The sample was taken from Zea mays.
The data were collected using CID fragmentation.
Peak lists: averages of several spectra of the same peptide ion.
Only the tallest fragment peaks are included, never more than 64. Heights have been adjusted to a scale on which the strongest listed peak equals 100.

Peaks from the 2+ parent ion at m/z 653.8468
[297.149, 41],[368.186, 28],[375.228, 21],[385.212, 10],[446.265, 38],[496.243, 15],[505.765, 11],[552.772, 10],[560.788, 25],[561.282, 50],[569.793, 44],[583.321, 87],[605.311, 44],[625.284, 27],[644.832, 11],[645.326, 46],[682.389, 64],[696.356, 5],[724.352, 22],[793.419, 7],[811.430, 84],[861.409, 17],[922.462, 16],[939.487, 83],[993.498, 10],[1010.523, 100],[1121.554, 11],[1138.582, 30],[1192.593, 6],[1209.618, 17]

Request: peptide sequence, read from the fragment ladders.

In neutral form, the 2+ precursor at m/z 653.8468 has a mass of 1305.679 Da.

Beginning at water plus a proton (19.018), read the y ions from the C-terminus:
y? 375.228: +356.210 = a gap that this step does not resolve
y? 446.265: +71.037 = A
y? 583.321: +137.056 = H
y? 682.389: +99.068 = V
y? 811.430: +129.041 = E
y? 939.487: +128.057 = Q
y? 1010.523: +71.036 = A
y? 1138.582: +128.059 = Q
y? 1209.618: +71.036 = A
Difference between MH+ and the last y ion: 97.07 = P

The b-ion series, read from the N-terminus, with a start of 1.007 (one proton):
b? 297.149: +296.142 = a gap that this step does not resolve
b? 368.186: +71.037 = A
b? 496.243: +128.057 = Q
b? 625.284: +129.041 = E
b? 724.352: +99.068 = V
b? 861.409: +137.057 = H

Sequence with mass gaps: PAQAQEVHA(356.210 Da).

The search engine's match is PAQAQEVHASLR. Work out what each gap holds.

356.210 Da is SLR, whose residues add up to 356.217.
The whole peptide comes to 1305.679 Da, against 1305.679 measured.

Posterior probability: 99%
Interpreted peaks: {"375.228": "y3", "446.265": "y4", "583.321": "y5", "682.389": "y6", "811.430": "y7", "939.487": "y8", "1010.523": "y9", "505.765": "y9^2+", "1138.582": "y10", "569.793": "y10^2+", "1209.618": "y11", "605.311": "y11^2+", "297.149": "b3", "368.186": "b4", "496.243": "b5", "625.284": "b6", "724.352": "b7", "861.409": "b8", "793.419": "y7-H2O", "922.462": "y8-NH3", "993.498": "y9-NH3", "1121.554": "y10-NH3", "560.788": "y10-H2O^2+", "561.282": "y10-NH3^2+", "1192.593": "y11-NH3", "696.356": "a7", "644.832": "parent-H2O^2+", "645.326": "parent-NH3^2+"}